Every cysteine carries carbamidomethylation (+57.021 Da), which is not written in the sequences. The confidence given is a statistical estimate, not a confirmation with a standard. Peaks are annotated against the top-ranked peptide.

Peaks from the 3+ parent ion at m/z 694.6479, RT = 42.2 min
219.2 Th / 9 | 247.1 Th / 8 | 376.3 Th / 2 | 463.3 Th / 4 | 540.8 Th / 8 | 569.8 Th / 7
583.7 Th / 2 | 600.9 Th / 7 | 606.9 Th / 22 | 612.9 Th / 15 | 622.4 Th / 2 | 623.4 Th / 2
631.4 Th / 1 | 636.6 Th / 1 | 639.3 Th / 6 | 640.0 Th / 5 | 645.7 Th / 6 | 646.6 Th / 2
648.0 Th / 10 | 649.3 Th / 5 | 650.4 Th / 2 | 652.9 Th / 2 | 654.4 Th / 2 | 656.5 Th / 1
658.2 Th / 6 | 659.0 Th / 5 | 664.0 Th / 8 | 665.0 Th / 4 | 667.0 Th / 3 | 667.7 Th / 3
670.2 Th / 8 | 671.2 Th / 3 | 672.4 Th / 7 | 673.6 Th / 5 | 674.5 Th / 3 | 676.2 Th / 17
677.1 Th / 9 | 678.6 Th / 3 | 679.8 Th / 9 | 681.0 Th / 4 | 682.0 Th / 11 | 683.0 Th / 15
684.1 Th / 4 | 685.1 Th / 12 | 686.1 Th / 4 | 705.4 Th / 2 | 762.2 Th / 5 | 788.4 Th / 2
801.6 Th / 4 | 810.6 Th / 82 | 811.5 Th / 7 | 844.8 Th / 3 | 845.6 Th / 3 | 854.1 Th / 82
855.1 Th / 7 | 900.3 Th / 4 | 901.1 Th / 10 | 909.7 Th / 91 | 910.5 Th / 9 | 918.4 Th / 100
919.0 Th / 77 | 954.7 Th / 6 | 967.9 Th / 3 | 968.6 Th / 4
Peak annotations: 685.1 -> y6 | 648.0 -> y11++ | 810.6 -> y14++ | 854.1 -> y15++ | 918.4 -> y16++ | 612.9 -> y16+++ | 967.9 -> y17++ | 247.1 -> b2 | 376.3 -> b3 | 463.3 -> b4 | 219.2 -> a2 | 909.7 -> y8 or y16-H2O++ | 686.1 -> y6 M+1
Peptide matches:
- FVESPIDQEQSHHNGSDR	almost certain
Modified residues: none
Calculated mass: 2080.9199 Da
Bonds covered: 6 of 17
From protein: Diphthine methyltransferase (RRT2, P38332)
Species: Saccharomyces cerevisiae
Residues whose order the peaks leave open: P5-D7, Q8-H12, H13-R18

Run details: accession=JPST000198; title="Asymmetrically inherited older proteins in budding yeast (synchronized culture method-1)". This sample is of Saccharomyces cerevisiae origin. The sample: material: daughter cells; treatment: alpha-factor synchronization; time: one cell cycle after G1 release; fraction: fraction 5. The digesting enzyme was trypsin. Instrument: LTQ Orbitrap. MS2 resolution: low (0.5 m/z tolerance).